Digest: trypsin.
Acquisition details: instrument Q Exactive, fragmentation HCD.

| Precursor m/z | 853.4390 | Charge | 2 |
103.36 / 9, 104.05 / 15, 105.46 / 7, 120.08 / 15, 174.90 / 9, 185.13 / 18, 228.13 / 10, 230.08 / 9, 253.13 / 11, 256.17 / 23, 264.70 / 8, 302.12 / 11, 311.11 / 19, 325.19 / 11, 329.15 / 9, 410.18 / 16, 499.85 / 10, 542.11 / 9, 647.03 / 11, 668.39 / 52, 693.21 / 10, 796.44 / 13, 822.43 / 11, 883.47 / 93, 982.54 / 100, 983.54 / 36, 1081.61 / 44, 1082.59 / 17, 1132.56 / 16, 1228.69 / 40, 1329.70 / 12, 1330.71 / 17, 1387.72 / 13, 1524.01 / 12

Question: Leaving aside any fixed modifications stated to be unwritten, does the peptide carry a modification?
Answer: Modified: yes (a heavy SILAC label on R15).

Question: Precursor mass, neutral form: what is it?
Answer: 1704.863 Da, which is the difference m/z − 1.00728 multiplied by 2.

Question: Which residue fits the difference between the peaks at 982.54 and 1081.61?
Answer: The step is 99.07; valine (V) has residue mass 99.07 and matches it.

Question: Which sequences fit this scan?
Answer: MSTGTFVVSQPLNYR[Label:13C(6)]
Conf.: 0.99

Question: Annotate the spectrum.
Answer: {"Imm-M": 104.05, "Imm-F": 120.08, "int(LN)": 228.13, "b3-H2O": 302.12, "int(PLN)": 325.19, "y5": 668.39, "y6": 796.44, "y7": 883.47, "y8": 982.54, "y9": 1081.61, "y10": 1228.69, "y11": 1329.70, "y11 13C": 1330.71}